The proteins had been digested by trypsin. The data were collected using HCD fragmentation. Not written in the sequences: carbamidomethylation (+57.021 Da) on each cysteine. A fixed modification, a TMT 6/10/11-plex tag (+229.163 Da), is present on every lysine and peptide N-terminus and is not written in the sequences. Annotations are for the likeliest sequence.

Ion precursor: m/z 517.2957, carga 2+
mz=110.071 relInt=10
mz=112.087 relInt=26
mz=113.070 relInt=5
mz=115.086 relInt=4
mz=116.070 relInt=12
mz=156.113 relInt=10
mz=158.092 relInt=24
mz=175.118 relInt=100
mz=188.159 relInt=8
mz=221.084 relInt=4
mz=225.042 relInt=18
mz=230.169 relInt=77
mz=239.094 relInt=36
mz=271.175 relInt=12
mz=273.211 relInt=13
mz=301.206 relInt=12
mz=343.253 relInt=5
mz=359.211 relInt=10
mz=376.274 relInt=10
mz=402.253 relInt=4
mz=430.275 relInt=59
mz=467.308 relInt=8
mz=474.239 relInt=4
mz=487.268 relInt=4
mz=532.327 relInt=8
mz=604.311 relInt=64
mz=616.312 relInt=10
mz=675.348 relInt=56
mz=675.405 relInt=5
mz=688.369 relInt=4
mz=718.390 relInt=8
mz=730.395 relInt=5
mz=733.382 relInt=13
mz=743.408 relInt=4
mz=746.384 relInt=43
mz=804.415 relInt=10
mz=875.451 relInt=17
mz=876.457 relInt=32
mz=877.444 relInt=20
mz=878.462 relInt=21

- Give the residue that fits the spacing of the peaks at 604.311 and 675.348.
  The spacing comes out at 71.037. That corresponds to alanine (A), residue mass 71.037.

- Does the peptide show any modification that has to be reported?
  No, there is none to report.

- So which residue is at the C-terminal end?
  Arginine (R)

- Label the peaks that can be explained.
  175.118: y1 +R, 430.275: y4 +AAL, 733.382: y7 +TSD, 301.206: b1 +A, 402.253: b2 +T, 604.311: b4 +SD, 675.348: b5 +A, 746.384: b6 +A, 158.092: y1-NH3, 271.175: y2-NH3, 273.211: a1, 718.390: a6, 112.087: R-NH3 immonium, 230.169: whole tag

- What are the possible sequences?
    ATSDAALR (prob. 99%)